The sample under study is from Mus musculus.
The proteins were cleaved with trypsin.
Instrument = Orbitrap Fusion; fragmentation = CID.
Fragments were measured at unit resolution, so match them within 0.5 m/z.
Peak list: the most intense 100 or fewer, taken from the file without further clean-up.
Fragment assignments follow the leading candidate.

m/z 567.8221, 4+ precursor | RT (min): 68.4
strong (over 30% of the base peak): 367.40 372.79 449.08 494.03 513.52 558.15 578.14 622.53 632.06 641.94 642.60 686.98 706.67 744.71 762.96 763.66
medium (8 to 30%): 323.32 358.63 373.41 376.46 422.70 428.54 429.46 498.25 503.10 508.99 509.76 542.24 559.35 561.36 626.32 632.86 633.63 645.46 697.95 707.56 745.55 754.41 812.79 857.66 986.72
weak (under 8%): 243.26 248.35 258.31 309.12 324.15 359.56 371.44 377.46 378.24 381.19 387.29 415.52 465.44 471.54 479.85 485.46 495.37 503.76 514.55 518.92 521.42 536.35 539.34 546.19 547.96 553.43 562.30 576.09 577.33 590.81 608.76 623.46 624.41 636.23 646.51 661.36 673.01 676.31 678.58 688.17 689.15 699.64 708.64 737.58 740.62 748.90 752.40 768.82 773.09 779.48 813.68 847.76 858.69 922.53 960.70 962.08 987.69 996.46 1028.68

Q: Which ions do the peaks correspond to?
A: 494.03 = b6 2+, 706.67 = y7 2+, 641.94 = y6 2+, 513.52 = y4 2+, 622.53 = b8 2+, 686.98 = b9 2+, 744.71 = b4, 558.15 = b7 2+, 578.14 = y5 2+, 449.08 = y3 2+, 372.79 = b4 2+, 762.96 = y8 2+, 632.06 = b11 3+, 367.40 = b1, 376.46 = y1, 429.46 = b5 2+, 428.54 = y6 3+, 645.46 = b3, 745.55 = b4 iso1, 323.32 = b3 2+, 986.72 = b6, 542.24 = y9 3+, 857.66 = b5, 498.25 = b2, 812.79 = y9 2+, 987.69 = b6 iso1, 858.69 = b5 iso1, 377.46 = y1 iso1, 646.51 = b3 iso1

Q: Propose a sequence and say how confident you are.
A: [+229.1629]-HMFVLEQEEYK[+229.1629]K[+229.1629] (almost certain)